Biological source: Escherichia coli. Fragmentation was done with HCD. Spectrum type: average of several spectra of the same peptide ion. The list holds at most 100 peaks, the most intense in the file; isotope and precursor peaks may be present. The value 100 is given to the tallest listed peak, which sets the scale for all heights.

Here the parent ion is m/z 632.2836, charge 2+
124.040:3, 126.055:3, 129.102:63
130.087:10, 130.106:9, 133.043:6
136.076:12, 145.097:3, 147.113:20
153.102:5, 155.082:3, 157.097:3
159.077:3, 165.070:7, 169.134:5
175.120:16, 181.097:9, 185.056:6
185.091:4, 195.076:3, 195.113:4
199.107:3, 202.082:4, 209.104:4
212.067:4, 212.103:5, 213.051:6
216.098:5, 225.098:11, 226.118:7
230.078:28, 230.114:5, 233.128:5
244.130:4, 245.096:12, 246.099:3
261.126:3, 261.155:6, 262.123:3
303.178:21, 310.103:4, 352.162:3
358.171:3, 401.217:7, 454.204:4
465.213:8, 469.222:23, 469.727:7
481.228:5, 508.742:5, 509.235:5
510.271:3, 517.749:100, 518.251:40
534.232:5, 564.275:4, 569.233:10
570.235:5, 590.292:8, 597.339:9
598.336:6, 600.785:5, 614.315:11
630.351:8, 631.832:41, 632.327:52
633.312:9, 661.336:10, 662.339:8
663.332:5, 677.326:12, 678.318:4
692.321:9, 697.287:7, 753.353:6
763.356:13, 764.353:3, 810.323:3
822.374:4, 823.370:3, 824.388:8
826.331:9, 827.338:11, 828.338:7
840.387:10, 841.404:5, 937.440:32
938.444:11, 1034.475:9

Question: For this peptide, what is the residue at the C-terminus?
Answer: K, that is, lysine.

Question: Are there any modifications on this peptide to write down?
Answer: No, none to report.

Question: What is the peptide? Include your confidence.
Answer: DNPPYSGNSGQK
Certainty: secure

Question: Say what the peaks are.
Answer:
m/z 517.749: y10²⁺
m/z 129.102: y1-H2O
m/z 518.251: y10²⁺ iso1
m/z 937.440: y9
m/z 230.078: b2
m/z 469.222: y9²⁺
m/z 147.113: y1
m/z 136.076: imm Y
m/z 677.326: y7
m/z 827.338: b8-H2O
m/z 938.444: y9 iso1
m/z 130.087: y1-NH3
m/z 840.387: y8
m/z 569.233: b5-H2O
m/z 130.106: y1-H2O iso1
m/z 590.292: y6
m/z 401.217: y4-H2O
m/z 469.727: y9²⁺ iso1
m/z 828.338: b8-H2O iso1
m/z 213.051: b2-NH3
m/z 570.235: b5-H2O iso1
m/z 509.235: y10-NH3²⁺
m/z 508.742: y10-H2O²⁺
m/z 233.128: internal-PY-CO
m/z 841.404: y8 iso1
m/z 212.103: internal-NP
m/z 310.103: b3-NH3
m/z 195.113: internal-PP
m/z 822.374: y8-H2O
m/z 678.318: y7 iso1
m/z 202.082: a2
m/z 212.067: b2-H2O
m/z 823.370: y8-H2O iso1
m/z 261.126: internal-PY
m/z 358.171: internal-PPY

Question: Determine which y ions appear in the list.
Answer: y1, y6, y7, y8, y9 and y10.

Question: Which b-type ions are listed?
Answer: b2.

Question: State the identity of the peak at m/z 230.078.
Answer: What appears at m/z 230.078 is b2, namely the first 2 residues (DN), charge 1+.

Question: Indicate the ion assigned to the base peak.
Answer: The peak at m/z 517.749 belongs to y10²⁺, i.e. the last 10 residues (PPYSGNSGQK), charge 2+.